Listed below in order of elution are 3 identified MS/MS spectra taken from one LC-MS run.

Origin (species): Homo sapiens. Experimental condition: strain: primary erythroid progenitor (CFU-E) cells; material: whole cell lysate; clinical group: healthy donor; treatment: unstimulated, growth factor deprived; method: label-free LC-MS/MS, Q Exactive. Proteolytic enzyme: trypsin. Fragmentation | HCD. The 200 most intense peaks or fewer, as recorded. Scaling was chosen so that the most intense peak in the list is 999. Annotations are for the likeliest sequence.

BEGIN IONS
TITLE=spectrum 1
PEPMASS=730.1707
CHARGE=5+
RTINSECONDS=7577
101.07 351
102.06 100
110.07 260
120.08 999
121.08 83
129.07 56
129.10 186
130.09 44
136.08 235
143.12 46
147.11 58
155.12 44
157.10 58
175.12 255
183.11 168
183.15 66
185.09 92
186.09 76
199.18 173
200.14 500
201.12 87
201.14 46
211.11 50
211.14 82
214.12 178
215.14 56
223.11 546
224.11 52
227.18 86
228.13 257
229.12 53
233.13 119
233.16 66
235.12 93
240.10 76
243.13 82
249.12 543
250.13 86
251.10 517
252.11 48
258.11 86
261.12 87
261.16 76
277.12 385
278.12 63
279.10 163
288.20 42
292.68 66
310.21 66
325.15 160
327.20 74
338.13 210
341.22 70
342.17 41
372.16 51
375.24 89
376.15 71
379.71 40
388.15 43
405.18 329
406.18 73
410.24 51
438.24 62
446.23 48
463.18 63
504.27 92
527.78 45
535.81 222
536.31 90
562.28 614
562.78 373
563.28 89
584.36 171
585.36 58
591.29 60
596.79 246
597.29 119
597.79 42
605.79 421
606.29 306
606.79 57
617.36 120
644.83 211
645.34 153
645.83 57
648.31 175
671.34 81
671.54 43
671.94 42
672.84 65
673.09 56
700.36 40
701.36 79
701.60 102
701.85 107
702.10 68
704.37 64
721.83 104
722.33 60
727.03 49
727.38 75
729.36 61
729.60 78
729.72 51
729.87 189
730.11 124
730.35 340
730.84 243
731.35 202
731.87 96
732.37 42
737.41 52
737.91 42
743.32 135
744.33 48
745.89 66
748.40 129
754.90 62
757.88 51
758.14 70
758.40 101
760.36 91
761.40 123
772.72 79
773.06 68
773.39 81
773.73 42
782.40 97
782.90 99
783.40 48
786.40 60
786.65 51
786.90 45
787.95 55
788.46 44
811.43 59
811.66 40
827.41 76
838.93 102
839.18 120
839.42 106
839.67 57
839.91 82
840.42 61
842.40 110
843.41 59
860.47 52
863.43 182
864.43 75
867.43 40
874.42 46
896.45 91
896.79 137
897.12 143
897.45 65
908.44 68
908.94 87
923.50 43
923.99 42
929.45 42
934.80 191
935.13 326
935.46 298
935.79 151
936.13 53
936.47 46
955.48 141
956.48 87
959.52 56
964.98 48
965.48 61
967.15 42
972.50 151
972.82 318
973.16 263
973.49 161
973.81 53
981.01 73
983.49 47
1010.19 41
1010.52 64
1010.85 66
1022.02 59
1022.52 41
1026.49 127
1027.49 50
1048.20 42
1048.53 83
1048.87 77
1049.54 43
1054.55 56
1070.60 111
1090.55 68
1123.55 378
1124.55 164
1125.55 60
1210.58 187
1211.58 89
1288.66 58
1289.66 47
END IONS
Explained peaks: 175.12 is y_1 +R; 446.23 is y_4 +AAE; 743.32 is y_6 +HC(cam); 842.40 is y_7 +V; 955.48 is y_8 +I; 1054.55 is y_9 +V; 527.78 is y_9++; 1288.66 is y_11 +PH; 644.83 is y_11++; 782.40 is y_13++ +FQ; 839.91 is y_14++ +D; 908.44 is y_15++ +H; 964.98 is y_16++ +I; 727.03 is y_18+++ +HI; 772.72 is y_19+++ +H; 867.43 is y_22+++ +NAV; 896.45 is y_23+++ +S; 934.80 is y_24+++ +D; 1010.19 is y_26+++ +LL; 1048.20 is y_27+++ +N; 277.12 is b_2 +FE; 405.18 is b_3 +Q; 388.15 is b_3-NH3; 249.12 is a_2; 327.20 is int(VNL); 341.22 is int(NLL); 342.17 is int(QVN); 101.07 is imm. Q; 102.06 is imm. E; 110.07 is imm. H; 120.08 is imm. F; 121.08 is imm. F isotope; 250.13 is a_2 isotope; 278.12 is b_2 isotope; 406.18 is b_3 isotope; 645.34 is y_11++ isotope; 645.83 is y_11++ 2nd isotope; 727.38 is y_18+++ isotope; 744.33 is y_6 isotope; 773.06 is y_19+++ isotope; 773.39 is y_19+++ 2nd isotope; 773.73 is y_19+++ 3rd isotope; 782.90 is y_13++ isotope; 783.40 is y_13++ 2nd isotope; 840.42 is y_14++ isotope; 896.79 is y_23+++ isotope; 897.12 is y_23+++ 2nd isotope; 897.45 is y_23+++ 3rd isotope; 908.94 is y_15++ isotope; 935.13 is y_24+++ isotope; 935.46 is y_24+++ 2nd isotope; 935.79 is y_24+++ 3rd isotope; 956.48 is y_8 isotope; 965.48 is y_16++ isotope; 1010.52 is y_26+++ isotope; 1010.85 is y_26+++ 2nd isotope; 1048.53 is y_27+++ isotope; 1048.87 is y_27+++ 2nd isotope; 1289.66 is y_11 isotope
Rank 1: FEQVNLLDSNAVHHIIHDFQPHVIVHC(cam)AAER picked at isotope +1
Match confidence: 85%
From protein: Methionine adenosyltransferase 2 subunit beta (MAT2B, Q9NZL9) | Organism: Homo sapiens | Residues whose order the peaks leave open: F1-E2, N10-V12, H14-I15, F19-Q20, P21-H22, H26-C27, A28-E30

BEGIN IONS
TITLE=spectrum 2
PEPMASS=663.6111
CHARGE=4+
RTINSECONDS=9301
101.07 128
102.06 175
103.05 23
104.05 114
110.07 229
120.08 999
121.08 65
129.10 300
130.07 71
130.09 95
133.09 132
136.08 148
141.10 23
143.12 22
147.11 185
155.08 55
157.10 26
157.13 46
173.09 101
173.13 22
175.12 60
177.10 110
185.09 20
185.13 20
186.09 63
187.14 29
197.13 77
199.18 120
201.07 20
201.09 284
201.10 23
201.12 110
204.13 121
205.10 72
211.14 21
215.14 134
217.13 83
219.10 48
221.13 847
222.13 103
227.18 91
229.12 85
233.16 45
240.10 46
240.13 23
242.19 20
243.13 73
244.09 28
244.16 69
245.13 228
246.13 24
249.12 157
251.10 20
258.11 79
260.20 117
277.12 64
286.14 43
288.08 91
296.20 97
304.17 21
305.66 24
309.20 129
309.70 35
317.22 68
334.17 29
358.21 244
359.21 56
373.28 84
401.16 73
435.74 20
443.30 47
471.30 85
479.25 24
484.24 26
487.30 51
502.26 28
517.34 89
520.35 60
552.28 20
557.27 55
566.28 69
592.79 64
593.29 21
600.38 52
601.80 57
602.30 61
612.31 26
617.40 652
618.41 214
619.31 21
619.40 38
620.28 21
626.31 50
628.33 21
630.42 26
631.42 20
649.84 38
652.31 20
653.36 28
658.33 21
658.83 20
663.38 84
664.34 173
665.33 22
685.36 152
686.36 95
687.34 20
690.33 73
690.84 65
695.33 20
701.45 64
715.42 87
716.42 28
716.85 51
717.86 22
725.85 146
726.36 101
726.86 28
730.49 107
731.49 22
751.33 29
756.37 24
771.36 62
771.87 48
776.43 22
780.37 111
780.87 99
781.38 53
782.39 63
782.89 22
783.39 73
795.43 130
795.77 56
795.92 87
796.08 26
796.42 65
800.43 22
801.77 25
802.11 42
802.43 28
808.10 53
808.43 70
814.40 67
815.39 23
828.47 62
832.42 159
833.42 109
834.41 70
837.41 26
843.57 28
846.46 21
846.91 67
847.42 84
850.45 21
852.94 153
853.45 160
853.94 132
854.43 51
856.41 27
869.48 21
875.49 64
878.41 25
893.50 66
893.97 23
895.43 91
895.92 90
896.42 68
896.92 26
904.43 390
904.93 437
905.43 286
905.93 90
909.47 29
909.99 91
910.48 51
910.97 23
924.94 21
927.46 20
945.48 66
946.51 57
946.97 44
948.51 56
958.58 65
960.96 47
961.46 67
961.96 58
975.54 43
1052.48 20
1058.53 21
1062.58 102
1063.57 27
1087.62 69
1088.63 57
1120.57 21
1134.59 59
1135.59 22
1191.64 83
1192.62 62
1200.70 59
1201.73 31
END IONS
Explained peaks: 147.11 is y_1 +K; 260.20 is y_2 +L; 373.28 is y_3 +L; 187.14 is y_3++; 520.35 is y_4 +F; 617.40 is y_5 +P; 309.20 is y_5++; 730.49 is y_6 +L; 843.57 is y_7 +I; 958.58 is y_8 +D; 1087.62 is y_9 +E; 1200.70 is y_10 +L; 850.45 is y_22+++; 249.12 is b_2 +TF; 619.31 is b_5 +EQL; 756.37 is b_6 +H; 626.31 is b_11++; 690.33 is b_12++ +Q; 725.85 is b_13++ +A; 484.24 is b_13+++; 782.39 is b_14++ +L; 846.91 is b_15++ +E; 904.43 is b_16++ +D; 960.96 is b_17++ +I; 129.10 is y_1-H2O; 130.09 is y_1-NH3; 242.19 is y_2-H2O; 600.38 is y_5-NH3; 471.30 is y_8-NH3++; 716.85 is b_13-H2O++; 895.43 is b_16-H2O++; 221.13 is a_2; 157.13 is int(AL-CO); 185.13 is int(AL); 197.13 is int(TI-H2O); 199.18 is int(IL-CO); 201.12 is int(DI-CO); 211.14 is int(LP); 215.14 is int(TI); 217.13 is int(PF-CO); 227.18 is int(IL); 229.12 is int(DI); 240.10 is int(EQ-H2O); 243.13 is int(LE); 245.13 is int(PF); 258.11 is int(EQ); 277.12 is int(FE); 358.21 is int(LPF); 101.07 is imm. Q; 102.06 is imm. E; 110.07 is imm. H; 120.08 is imm. F; 121.08 is imm. F isotope; 222.13 is a_2 isotope; 246.13 is int(PF) isotope; 618.41 is y_5 isotope; 690.84 is b_12++ isotope; 726.36 is b_13++ isotope; 726.86 is b_13++ 2nd isotope; 731.49 is y_6 isotope; 782.89 is b_14++ isotope; 904.93 is b_16++ isotope; 905.43 is b_16++ 2nd isotope; 905.93 is b_16++ 3rd isotope; 961.46 is b_17++ isotope; 961.96 is b_17++ 2nd isotope; 1088.63 is y_9 isotope
Rank 1: TFEQLHSTIGHQALEDILPFLLK picked at isotope +1
Match confidence: 90%
From protein: Stalled ribosome sensor GCN1 (GCN1, Q92616) | Organism: Homo sapiens | Residues whose order the peaks leave open: E3-L5, S7-H11

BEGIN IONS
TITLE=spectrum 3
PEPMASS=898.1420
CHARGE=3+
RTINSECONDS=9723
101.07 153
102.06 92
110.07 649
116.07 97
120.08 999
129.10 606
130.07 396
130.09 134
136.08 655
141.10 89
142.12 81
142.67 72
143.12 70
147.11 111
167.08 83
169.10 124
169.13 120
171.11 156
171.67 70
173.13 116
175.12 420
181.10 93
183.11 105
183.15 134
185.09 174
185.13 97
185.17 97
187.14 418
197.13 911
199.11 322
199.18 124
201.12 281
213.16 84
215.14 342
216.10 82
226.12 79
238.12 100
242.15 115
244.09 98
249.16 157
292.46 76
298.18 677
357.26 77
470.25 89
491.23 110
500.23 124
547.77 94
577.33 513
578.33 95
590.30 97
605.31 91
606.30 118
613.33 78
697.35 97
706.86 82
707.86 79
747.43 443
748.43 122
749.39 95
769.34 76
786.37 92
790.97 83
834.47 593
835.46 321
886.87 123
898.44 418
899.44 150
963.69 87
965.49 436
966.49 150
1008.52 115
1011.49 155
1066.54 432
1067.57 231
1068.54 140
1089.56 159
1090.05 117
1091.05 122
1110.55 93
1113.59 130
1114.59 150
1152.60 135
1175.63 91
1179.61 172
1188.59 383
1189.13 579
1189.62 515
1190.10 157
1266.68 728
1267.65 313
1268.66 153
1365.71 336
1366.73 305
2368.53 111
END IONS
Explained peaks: 175.12 is y_1 +R; 577.33 is y_5; 747.43 is y_7 +GI; 834.47 is y_8 +S; 965.49 is y_9 +M; 1066.54 is y_10 +T; 1266.68 is y_12 +SL; 1089.56 is y_20++; 1188.59 is y_22++ +PT; 215.14 is b_2 +LT; 1179.61 is y_22-H2O++; 197.13 is b_2-H2O; 298.18 is b_3-H2O; 187.14 is a_2; 143.12 is int(GI-CO); 171.11 is int(GI); 173.13 is int(SL-CO); 181.10 is int(TP-H2O); 183.11 is int(SL-H2O); 185.17 is int(LV-CO); 199.11 is int(TP); 201.12 is int(SL); 213.16 is int(LV); 110.07 is imm. H; 136.08 is imm. Y; 578.33 is y_5 isotope; 748.43 is y_7 isotope; 1090.05 is y_20++ isotope
Rank 1: LTTPTYGDLNHLVSLTMSGITTSLR picked at isotope +1
Match confidence: 90%
From protein: Tubulin beta-1 chain (TUBB1, Q9H4B7) | Organism: Homo sapiens | Residues whose order the peaks leave open: L1-T2, P4-T5, Y6-V13, S14-L15, G19-I20, T21-L24